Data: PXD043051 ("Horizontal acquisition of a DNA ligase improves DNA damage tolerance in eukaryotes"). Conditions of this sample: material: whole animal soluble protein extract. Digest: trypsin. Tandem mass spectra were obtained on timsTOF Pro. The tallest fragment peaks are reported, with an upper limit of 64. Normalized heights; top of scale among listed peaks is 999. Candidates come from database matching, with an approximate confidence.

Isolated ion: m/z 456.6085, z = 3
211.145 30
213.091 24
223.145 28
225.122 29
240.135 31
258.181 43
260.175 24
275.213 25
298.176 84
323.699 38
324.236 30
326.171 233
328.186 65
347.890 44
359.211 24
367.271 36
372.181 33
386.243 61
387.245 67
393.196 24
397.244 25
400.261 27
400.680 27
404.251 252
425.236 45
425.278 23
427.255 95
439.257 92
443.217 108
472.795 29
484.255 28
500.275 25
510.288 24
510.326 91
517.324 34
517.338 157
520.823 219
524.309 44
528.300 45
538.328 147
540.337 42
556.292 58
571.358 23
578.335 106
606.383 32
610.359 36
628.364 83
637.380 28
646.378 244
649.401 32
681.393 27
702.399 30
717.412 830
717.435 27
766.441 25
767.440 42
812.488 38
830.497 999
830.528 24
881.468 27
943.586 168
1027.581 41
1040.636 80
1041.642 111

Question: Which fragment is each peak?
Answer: y_2 275.21; y_3 404.25; y_4 517.34; y_8 943.59; y_9 1040.64; y_9 2+ 520.82; y_10 2+ 578.34; b_3 328.19; b_4 425.24; b_5 524.31; y_2-NH3 258.18; y_3-H2O 386.24; a_4 397.24; internal VLVD 427.26

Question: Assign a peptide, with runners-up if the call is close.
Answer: IVDPVLVDIEKK - confident

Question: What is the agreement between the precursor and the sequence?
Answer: The theoretical m/z is 456.6097, which gives an error of -2.6 ppm.

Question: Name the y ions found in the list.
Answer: y2, y3, y4, y8, y9 and y10.